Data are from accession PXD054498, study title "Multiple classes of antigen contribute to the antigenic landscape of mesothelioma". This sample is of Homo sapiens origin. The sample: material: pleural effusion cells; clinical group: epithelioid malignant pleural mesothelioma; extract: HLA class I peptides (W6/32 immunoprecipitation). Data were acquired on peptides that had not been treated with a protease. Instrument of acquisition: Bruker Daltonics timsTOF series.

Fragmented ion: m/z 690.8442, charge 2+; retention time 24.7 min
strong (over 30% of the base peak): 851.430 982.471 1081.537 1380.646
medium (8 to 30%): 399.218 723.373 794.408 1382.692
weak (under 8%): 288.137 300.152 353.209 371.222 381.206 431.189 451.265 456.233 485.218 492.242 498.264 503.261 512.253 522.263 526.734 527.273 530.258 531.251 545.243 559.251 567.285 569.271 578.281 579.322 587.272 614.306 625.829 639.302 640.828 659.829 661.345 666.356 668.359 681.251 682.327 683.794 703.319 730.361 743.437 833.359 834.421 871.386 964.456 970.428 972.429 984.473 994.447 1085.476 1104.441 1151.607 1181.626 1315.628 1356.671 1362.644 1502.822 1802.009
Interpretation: EAVVMGAGSGAYLR, near certain, 99%
PTMs: none; Intensity explained: 67%; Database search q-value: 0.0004; Neutral mass: 1379.674 Da
Ion assignments: 451.265 is y3; 579.322 is y5; 666.356 is y6; 723.373 is y7; 794.408 is y8; 851.430 is y9; 982.471 is y10; 1081.537 is y11; 300.152 is b3; 399.218 is b4; 530.258 is b5; 587.272 is b6; 964.456 is y10-H2O; 381.206 is b4-H2O; 512.253 is b5-H2O; 569.271 is b6-H2O; 371.222 is a4; 682.327 is precursor-NH3++; 288.137 is internal VMG